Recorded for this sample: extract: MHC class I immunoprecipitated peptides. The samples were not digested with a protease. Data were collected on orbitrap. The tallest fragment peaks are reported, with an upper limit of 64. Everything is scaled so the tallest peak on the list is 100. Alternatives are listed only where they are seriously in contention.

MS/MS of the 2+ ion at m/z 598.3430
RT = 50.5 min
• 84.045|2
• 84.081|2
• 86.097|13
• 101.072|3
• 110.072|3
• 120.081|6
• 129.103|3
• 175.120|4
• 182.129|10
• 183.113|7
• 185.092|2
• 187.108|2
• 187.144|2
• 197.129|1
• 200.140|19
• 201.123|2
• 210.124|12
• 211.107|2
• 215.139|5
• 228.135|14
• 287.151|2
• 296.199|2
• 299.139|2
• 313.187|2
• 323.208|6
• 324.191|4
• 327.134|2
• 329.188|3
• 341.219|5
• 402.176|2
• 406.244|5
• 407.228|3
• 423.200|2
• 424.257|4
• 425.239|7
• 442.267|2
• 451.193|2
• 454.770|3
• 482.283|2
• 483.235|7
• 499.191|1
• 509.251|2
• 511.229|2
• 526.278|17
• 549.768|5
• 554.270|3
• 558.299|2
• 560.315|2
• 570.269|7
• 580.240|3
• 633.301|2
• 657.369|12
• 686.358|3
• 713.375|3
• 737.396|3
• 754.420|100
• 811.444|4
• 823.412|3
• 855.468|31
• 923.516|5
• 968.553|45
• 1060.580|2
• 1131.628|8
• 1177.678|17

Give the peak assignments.
84.045 [immonium Q-NH3], 86.097 [immonium L/I], 101.072 [a1], 175.120 [y1], 183.113 [int TV-H2O], 187.144 [int IT-CO], 197.129 [int IT-H2O], 200.140 [a2], 201.123 [int TV], 210.124 [b2-H2O], 211.107 [b2-NH3], 215.139 [int IT], 228.135 [b2], 323.208 [b3-H2O], 324.191 [b3-NH3], 329.188 [y6²⁺], 341.219 [b3], 424.257 [b4-H2O], 425.239 [b4-NH3], 442.267 [b4], 560.315 [y5], 657.369 [y6], 737.396 [y7-NH3], 754.420 [y7], 855.468 [y8], 968.553 [y9]

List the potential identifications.
QVITPPTVGQR, 0.99

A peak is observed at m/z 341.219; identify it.
For m/z 341.219, the assignment is b3: the first 3 residues (QVI), charge 1+.